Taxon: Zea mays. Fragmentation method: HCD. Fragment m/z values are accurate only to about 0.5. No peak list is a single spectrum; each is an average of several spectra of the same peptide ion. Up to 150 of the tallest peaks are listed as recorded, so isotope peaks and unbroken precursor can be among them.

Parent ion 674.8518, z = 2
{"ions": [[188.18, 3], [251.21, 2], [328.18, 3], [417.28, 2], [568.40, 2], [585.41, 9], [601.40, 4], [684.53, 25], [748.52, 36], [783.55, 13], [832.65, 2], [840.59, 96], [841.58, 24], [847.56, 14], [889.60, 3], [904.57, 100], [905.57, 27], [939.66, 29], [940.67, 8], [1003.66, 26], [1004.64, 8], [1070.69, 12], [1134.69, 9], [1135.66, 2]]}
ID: DVMVGVVM(+15.99)DVLR
Estimated confidence: 0.90
PTMs: oxidation on M8
Formula: C57H101N15O18S2
Monoisotopic mass: 1347.6890 Da
Intensity explained: 50%
Backbone bonds with an ion: 5 of 11
Labelled peaks:
328.18	b3-H2O
417.28	a4
601.40	b6
748.52	y6
847.56	y7
904.57	y8
905.57	y8 13C
1003.66	y9
1004.64	y9 13C
1134.69	y10
1135.66	y10 13C